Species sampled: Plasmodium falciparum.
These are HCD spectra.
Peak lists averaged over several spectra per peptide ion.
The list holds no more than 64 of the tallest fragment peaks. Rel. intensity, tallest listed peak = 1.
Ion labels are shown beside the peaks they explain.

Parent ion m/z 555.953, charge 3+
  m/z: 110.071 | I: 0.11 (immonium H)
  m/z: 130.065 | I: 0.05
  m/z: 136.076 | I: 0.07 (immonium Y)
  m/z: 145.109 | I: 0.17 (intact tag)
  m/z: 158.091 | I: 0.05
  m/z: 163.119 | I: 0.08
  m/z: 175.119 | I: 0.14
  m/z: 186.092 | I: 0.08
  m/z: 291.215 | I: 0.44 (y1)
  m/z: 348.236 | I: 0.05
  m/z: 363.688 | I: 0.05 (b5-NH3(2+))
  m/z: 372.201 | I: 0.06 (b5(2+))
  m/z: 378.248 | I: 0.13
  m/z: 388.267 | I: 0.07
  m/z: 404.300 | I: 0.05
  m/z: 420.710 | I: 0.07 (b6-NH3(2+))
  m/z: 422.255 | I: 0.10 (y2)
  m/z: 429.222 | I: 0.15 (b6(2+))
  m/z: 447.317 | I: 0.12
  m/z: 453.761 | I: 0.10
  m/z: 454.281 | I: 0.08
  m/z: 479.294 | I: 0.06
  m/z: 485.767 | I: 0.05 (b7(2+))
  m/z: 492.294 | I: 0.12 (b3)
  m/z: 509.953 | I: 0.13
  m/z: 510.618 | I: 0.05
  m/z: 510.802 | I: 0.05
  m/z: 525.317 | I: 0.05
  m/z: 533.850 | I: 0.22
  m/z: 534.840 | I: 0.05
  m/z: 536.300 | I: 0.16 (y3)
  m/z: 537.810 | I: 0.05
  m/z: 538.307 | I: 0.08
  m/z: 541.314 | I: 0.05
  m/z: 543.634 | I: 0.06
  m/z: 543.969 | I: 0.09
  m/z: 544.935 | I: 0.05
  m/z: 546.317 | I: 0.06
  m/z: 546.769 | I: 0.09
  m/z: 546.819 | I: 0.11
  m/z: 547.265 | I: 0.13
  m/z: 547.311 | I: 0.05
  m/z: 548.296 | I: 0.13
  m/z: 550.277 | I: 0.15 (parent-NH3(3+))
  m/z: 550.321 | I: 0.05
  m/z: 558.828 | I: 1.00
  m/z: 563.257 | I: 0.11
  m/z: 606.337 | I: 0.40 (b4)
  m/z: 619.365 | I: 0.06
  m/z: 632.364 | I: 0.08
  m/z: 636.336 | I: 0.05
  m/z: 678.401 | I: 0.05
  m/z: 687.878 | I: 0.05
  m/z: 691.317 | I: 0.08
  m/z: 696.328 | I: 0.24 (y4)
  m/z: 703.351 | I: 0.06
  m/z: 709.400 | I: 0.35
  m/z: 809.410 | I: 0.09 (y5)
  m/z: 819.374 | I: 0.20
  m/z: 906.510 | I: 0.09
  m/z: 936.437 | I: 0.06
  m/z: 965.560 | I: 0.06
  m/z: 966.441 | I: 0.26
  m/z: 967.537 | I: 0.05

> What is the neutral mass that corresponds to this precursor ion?
By the relation M = (m/z − 1.00728) × 3, M is 1664.837 Da.

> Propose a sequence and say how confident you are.
(+144.10)-YAINHNIC(+57.02)NMK(+144.10) (almost certain)

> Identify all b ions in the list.
b3, b4, b5, b6 and b7.

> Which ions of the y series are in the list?
y1, y2, y3, y4 and y5.

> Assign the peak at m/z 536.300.
m/z 536.300: y3, the last 3 residues (NMK), charge 1+.